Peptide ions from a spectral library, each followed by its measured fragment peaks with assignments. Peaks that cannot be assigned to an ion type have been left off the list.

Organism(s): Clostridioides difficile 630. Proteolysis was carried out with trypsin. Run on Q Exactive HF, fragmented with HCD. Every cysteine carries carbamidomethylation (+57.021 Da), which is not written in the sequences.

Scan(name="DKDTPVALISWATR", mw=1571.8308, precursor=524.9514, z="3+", ions=[(159.091, 413, "imm. W"), (169.134, 344, "int(PV-28)"), (175.119, 393, "y1"), (197.129, 384, "int(PV)"), (347.204, 135, "y3"), (533.284, 162, "y4"), (620.319, 999, "y5"), (727.361, 188, "b7"), (733.400, 401, "y6"), (840.442, 175, "b8"), (917.516, 101, "y8")])
Est. probability: 0.99

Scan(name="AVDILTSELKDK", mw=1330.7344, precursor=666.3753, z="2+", ions=[(129.103, 245, "y1-18"), (130.087, 62, "y1-17"), (143.118, 724, "a2"), (147.113, 82, "y1"), (171.113, 340, "b2"), (199.181, 35, "int(IL-28)"), (201.124, 327, "int(DI-28)"), (215.103, 50, "int(VD)"), (215.140, 39, "int(LT)"), (227.176, 32, "int(IL)"), (229.118, 125, "int(DI)"), (242.187, 75, "int(LK)"), (262.140, 123, "y2"), (286.140, 999, "b3"), (300.120, 18, "int(TSE-18)"), (318.129, 67, "int(TSE)"), (328.188, 29, "int(VDI)"), (330.165, 17, "int(SEL)"), (342.203, 49, "int(DIL)"), (371.229, 212, "a4"), (372.227, 61, "y3-18"), (390.235, 132, "y3"), (399.224, 219, "b4"), (431.212, 80, "int(LTSE)"), (443.251, 16, "int(DILT)"), (458.261, 16, "y8-18^2"), (467.268, 69, "y8^2"), (503.317, 121, "y4"), (512.310, 30, "b5"), (523.811, 15, "y9^2"), (581.322, 81, "y10^2"), (632.364, 52, "y5"), (719.395, 240, "y6"), (802.435, 34, "y7-18"), (820.442, 740, "y7"), (915.515, 77, "y8-18"), (933.525, 620, "y8"), (1046.611, 160, "y9"), (1143.625, 31, "y10-18"), (1144.627, 32, "y10-18+i"), (1161.638, 423, "y10")])
Est. probability: 0.99